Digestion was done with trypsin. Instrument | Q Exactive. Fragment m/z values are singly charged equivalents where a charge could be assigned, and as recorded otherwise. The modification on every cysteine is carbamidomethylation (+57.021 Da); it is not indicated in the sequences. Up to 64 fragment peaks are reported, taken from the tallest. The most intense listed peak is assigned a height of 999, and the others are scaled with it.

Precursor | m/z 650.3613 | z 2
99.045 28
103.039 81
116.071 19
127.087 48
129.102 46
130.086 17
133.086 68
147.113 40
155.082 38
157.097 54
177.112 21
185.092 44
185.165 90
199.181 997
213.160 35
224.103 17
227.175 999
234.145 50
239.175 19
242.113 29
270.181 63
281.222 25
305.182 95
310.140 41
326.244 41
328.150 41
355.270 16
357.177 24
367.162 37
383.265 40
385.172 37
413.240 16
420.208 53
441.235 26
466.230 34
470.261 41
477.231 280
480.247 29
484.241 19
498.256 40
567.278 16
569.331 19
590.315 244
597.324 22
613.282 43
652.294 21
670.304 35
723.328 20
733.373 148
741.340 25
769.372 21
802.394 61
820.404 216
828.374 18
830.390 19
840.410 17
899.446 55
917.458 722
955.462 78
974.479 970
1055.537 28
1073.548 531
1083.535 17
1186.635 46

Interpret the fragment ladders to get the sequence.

With m/z 650.3613 and charge 2+, the precursor has a neutral mass of 1298.708 Da.

The y-ion series, read from the C-terminus, with a start of 19.018 (water plus a proton):
y1 147.113: +128.095 = K
y2 234.145: +87.032 = S
y3 305.182: +71.037 = A
y4 420.208: +115.026 = D
y5 477.231: +57.023 = G
y6 590.315: +113.084 = L/I
y7 733.373: +143.058 = E(+14.02)
y8 820.404: +87.031 = S
y9 917.458: +97.054 = P
y10 974.479: +57.021 = G
y11 1073.548: +99.069 = V
y12 1186.635: +113.087 = L/I
Mass difference, last y ion to MH+: 113.08 = L/I

b ladder from the N-terminus, baseline proton = 1.007:
b2 227.175: +226.168 = maybe L/I + L/I
b3 326.244: +99.069 = V
b4 383.265: +57.021 = G

Sequence matched: ILVGPSE[Methyl]IGDASK (theoretical mass 1298.708 Da). The mass differences alone cannot distinguish L from I.

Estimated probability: 90%
Fragment annotation: 127.09: int. GP-CO, 129.10: y1-H2O, 130.09: y1-NH3, 147.11: y1, 155.08: int. GP, 157.10: int. VG, 185.09: int. PS, 185.17: int. LV-CO, 199.18: a2, 213.16: int. LV, 224.10: int. GPS-H2O, 227.18: b2, 234.15: y2, 242.11: int. GPS, 270.18: int. LVG, 305.18: y3, 310.14: int. PSE[Methyl]-H2O, 326.24: b3, 328.15: int. PSE[Methyl], 355.27: a4, 357.18: int. IGDA, 383.27: b4, 385.17: int. GPSE[Methyl], 420.21: y4, 441.24: int. PSE[Methyl]I, 477.23: y5, 498.26: int. PSE[Methyl]IG, 590.32: y6, 613.28: int. PSE[Methyl]IGD, 733.37: y7, 802.39: y8-H2O, 820.40: y8, 899.45: y9-H2O, 917.46: y9, 974.48: y10, 1055.54: y11-H2O, 1073.55: y11, 1186.64: y12